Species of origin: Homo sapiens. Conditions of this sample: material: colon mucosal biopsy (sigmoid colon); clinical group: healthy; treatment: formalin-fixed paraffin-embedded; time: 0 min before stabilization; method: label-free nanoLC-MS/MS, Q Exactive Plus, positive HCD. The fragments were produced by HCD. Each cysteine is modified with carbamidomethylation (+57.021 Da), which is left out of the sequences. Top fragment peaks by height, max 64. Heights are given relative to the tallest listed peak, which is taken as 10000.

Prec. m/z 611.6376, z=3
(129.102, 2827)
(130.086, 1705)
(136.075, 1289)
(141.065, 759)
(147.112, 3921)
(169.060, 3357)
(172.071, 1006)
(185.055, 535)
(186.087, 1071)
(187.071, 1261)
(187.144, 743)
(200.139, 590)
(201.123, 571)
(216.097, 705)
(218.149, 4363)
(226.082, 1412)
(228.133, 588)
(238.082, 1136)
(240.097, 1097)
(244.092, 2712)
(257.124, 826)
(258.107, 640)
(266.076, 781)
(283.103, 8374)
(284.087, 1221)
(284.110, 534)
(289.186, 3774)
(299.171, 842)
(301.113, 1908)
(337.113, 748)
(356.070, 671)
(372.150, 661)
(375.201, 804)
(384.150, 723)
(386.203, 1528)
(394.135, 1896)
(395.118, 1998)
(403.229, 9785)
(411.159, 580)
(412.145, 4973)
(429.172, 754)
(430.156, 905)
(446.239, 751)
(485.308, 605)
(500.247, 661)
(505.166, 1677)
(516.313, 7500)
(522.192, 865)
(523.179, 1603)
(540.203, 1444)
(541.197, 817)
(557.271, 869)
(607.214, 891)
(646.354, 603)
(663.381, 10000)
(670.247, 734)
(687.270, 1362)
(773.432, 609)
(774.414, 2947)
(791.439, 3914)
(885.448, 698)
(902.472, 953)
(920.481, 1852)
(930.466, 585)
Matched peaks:
| m/z | ion |
|---|---|
| 147.112 | y1 |
| 218.149 | y2 |
| 289.186 | y3 |
| 403.229 | y4 |
| 516.313 | y5 |
| 663.381 | y6 |
| 791.439 | y7 |
| 920.481 | y8 |
| 129.102 | y1-H2O |
| 130.086 | y1-NH3 |
| 200.139 | y2-H2O |
| 201.123 | y2-NH3 |
| 386.203 | y4-NH3 |
| 646.354 | y6-NH3 |
| 774.414 | y7-NH3 |
| 902.472 | y8-H2O |
| 169.060 | internal EG-H2O |
| 172.071 | internal GN |
| 186.087 | internal NA |
| 187.071 | internal EG |
| 216.097 | internal NE-CO |
| 226.082 | internal NE-H2O |
| 228.133 | internal IN |
| 240.097 | internal EQ-H2O |
| 244.092 | internal NE |
| 257.124 | internal NAA |
| 258.107 | internal EQ |
| 283.103 | internal EGN-H2O |
| 299.171 | internal INA |
| 301.113 | internal EGN |
| 372.150 | internal NEQ |
| 375.201 | internal FIN |
| 429.172 | internal GNEQ |
| 430.156 | internal EGNE |
| 446.239 | internal FINA |
Hits:
* [+43.0058]-N[+0.9840]IEVLEGNEQFINAAK, 60%
* [+43.0058]-NIEVLEGN[+0.9840]EQFINAAK, 35%
The site of the modification is ambiguous.
Precursor neutral mass: 1831.891 Da